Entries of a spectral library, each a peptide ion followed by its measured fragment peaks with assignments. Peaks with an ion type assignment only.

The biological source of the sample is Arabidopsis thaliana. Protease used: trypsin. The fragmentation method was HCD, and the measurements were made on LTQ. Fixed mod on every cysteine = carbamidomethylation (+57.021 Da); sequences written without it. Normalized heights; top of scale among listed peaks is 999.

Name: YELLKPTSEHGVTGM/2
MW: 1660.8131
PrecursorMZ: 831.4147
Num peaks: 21
110.071 99 imm H
136.075 504 imm Y
150.058 63 y1
242.186 205 LK internal
265.118 186 a2
293.112 915 b2
308.126 152 y3
406.196 937 b3
519.285 136 b4
572.276 81 y11++
599.808 87 b10++
601.275 120 y6
620.302 999 y12-NH3++
628.319 418 b11++
677.853 195 b12++
719.367 99 b13-H2O++
728.381 78 b13++
997.440 65 y10-H2O
1015.449 602 y10
1143.543 158 y11
1256.627 72 y12
Probability correct: 99%